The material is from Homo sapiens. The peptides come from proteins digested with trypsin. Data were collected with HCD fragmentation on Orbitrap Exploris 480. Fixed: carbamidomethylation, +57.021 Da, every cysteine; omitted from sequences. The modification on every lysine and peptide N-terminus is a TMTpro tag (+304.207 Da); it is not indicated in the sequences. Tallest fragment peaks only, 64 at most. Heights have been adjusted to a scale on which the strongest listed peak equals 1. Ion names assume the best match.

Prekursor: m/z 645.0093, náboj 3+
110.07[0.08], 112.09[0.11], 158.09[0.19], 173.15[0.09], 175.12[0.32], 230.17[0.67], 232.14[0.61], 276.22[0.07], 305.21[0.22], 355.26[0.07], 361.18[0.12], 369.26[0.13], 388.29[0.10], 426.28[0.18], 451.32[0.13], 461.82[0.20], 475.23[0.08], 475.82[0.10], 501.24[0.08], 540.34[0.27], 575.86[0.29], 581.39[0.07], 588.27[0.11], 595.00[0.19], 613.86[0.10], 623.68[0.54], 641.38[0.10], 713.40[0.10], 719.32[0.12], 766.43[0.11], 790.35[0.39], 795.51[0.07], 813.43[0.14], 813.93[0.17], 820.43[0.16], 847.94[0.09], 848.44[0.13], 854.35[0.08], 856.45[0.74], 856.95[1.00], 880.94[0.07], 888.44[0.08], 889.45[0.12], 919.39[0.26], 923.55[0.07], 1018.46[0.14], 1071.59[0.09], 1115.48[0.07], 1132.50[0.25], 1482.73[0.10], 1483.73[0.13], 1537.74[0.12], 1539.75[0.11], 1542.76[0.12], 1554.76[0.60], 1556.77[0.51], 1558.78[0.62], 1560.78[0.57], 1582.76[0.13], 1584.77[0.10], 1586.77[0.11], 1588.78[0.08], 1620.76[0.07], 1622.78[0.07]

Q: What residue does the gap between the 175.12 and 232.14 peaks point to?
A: With a residue mass of 57.02, glycine (G) matches the gap of 57.02.

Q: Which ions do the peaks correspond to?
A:
ion	m/z
y1+	175.12
y2+	232.14
y3+	361.18
y8+	854.35
b1++	369.26
b2++	426.28
b3++	475.82
b4++	540.34
b5++	575.86
b6++	641.38
b8++	713.40
y1-NH3+	158.09
y5-CH4SO+	501.24
y6-CH4SO+	588.27
y7-CH4SO+	719.32
y8-CH4SO+	790.35
y9-CH4SO+	919.39
y10-CH4SO+	1018.46
y11-CH4SO+	1132.50
precursor-CH4SO+++	623.68
imm R-NH3	112.09
tag ion	305.21

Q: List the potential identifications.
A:
  KNVEAMSGM(ox)EGR (strong, 95%)

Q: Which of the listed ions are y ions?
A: y1, y2, y3 and y8.

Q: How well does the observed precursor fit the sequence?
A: Error +0.3 ppm vs. calculated m/z 645.0091.

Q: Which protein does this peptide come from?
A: Troponin I, slow skeletal muscle (TNNI1, P19237), residues 163 to 174.